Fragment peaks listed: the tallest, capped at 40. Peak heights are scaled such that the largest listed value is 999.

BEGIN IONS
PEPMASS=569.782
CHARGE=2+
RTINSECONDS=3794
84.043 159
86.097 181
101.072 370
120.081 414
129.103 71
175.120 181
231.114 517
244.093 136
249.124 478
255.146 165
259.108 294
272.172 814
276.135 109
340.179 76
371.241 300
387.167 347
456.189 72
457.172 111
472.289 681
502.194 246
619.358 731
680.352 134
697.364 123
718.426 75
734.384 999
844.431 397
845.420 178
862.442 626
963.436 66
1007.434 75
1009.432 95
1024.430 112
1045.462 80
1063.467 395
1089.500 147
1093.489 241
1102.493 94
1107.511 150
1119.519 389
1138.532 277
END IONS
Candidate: EFQDFTVPR (near certain, 99%)
Molecular formula: C52H75N13O16
Monoisotopic mass: 1137.5455 Da
Bonds covered: 7 of 8
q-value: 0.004
Neutral mass: 1137.549 Da
Residues the ladder does not order: E1-F2
Ion assignments:
immonium E-H2O	84.043
immonium Q	101.072
immonium F	120.081
y(1)	175.120
int QD	244.093
a(2)	249.124
y(2)-NH3	255.146
b(2)-H2O	259.108
y(2)	272.172
int FQ	276.135
y(3)	371.241
b(3)-H2O	387.167
y(4)	472.289
b(4)-H2O	502.194
y(5)	619.358
y(6)	734.384
y(7)-H2O	844.431
y(7)-NH3	845.420
y(7)	862.442

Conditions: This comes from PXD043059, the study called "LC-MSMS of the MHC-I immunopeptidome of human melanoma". The sample was prepared from Homo sapiens. Experimental condition: extract: MHC class I immunoprecipitated peptides. Note that the peptides were measured with no protease digestion. Instrument of acquisition: orbitrap.